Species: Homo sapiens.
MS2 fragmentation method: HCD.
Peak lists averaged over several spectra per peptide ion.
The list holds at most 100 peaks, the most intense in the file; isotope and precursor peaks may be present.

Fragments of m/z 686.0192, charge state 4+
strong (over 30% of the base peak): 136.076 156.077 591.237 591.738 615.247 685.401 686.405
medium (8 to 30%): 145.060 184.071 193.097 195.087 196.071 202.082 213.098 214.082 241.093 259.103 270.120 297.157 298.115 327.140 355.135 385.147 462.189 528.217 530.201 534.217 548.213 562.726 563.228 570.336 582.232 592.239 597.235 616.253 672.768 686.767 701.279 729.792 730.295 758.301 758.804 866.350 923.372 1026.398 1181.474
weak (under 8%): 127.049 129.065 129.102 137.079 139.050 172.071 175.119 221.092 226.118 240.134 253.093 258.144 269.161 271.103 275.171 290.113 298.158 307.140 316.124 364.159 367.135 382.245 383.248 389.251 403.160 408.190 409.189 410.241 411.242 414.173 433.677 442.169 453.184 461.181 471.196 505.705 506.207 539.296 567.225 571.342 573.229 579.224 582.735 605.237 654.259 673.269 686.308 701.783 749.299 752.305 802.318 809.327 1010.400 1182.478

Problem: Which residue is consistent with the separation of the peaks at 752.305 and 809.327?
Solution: The spacing of 57.022 matches glycine (G), whose residue mass is 57.021.

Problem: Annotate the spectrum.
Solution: {"156.077": "y1 +H", "213.098": "y2 +G", "270.120": "y3 +G", "327.140": "y4 +G", "414.173": "y5 +S", "471.196": "y6 +G", "528.217": "y7 +G", "615.247": "y8 +S", "752.305": "y9 +H", "809.327": "y10 +G", "866.350": "y11 +G", "433.677": "y11^2", "923.372": "y12 +G", "462.189": "y12^2", "1010.400": "y13 +S", "505.705": "y13^2", "534.217": "y14^2 +G", "562.726": "y15^2 +G", "1181.474": "y16 +G", "591.237": "y16^2", "672.768": "y17^2 +Y", "701.279": "y18^2 +G", "729.792": "y19^2 +G", "758.301": "y20^2 +G", "202.082": "b3 +GGS", "259.103": "b4 +G", "316.124": "b5 +G", "403.160": "b6 +S", "195.087": "y2-H2O", "453.184": "y6-H2O", "597.235": "y8-H2O", "582.232": "y16-H2O^2", "749.299": "y20-H2O^2", "184.071": "b3-H2O", "241.093": "b4-H2O", "298.115": "b5-H2O", "385.147": "b6-H2O", "548.213": "b7-H2O", "605.237": "b8-H2O", "127.049": "int(GS-H2O)", "145.060": "int(GS)", "172.071": "int(GGG)", "193.097": "int(YG-CO)", "221.092": "int(YG)", "136.076": "imm(Y)", "137.079": "imm(Y) M+1", "506.207": "y13^2 M+1", "563.228": "y15^2 M+1", "582.735": "y16-H2O^2 M+1", "591.738": "y16^2 M+1", "592.239": "y16^2 M+2", "616.253": "y8 M+1", "673.269": "y17^2 M+1", "701.783": "y18^2 M+1", "730.295": "y19^2 M+1", "758.804": "y20^2 M+1", "1182.478": "y16 M+1"}

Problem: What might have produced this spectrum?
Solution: GGSGGSYGGGSGSGGGSGGGYGGGSGGGHSGGSGGGH
Reliability: 0.99

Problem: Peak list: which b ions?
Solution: b3, b4, b5 and b6.